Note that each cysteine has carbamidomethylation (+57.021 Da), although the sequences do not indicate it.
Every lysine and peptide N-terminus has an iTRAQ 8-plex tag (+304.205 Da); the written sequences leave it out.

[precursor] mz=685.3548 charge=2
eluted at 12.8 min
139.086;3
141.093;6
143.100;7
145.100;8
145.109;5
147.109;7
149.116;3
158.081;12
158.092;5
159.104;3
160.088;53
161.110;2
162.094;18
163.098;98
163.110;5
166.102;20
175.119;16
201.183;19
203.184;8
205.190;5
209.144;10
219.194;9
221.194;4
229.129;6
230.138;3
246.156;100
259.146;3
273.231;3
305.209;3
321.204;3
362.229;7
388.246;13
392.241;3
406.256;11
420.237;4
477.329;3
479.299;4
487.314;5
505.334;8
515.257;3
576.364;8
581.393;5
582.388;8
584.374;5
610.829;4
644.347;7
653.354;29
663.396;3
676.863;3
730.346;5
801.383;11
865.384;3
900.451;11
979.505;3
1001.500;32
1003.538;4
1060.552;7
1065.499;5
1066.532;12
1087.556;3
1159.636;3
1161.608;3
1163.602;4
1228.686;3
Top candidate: TVASQM(ox)ADAR
Confidence: 0.99
PTMs: oxidation on M6 | Chemical formula: C48[13C]7H96N17[15N]O20S | Theoretical neutral mass: 1368.6974 Da | Intensity explained: 34% | Taxon: Microcystis aeruginosa | Observed mass: 1368.695 Da | Order not shown by the fragments: Q5-D8
Ion assignments:
y1 175.119
y2 246.156
y8 865.384
b1 406.256
b2 505.334
b3 576.364
b4 663.396
y1-NH3 158.092
y2-NH3 229.129
y5-CH4SO 515.257
y7-CH4SO 730.346
y8-CH4SO 801.383
y9-CH4SO 900.451
b2-H2O 487.314
b8-CH4SO 1060.552
a2 477.329
parent-CH4SO++ 653.354

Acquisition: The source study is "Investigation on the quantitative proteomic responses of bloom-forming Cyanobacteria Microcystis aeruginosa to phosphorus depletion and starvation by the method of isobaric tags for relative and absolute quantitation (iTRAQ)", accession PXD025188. The biological source of the sample is Microcystis aeruginosa. Cells ground in liquid nitrogen, TCA/acetone precipitation, SDT lysis, FASP trypsin digestion, 8-plex iTRAQ labelling, pooled, SCX fractionation into 15 fractions, C18 nanoLC-MS/MS (60 min) on Q Exactive, positive mode, top-10 HCD. Sample conditions: strain: FACHB-905; material: cells; medium: BG-11 with varied phosphorus; time: 7 days; mixed conditions: phosphorus 5.4 mg/L (2 replicates), 0.054 mg/L (3 replicates), 0 mg/L (3 replicates); fraction: SCX fraction 5. The digestion used trypsin. Run on Q Exactive HF, fragmented with HCD.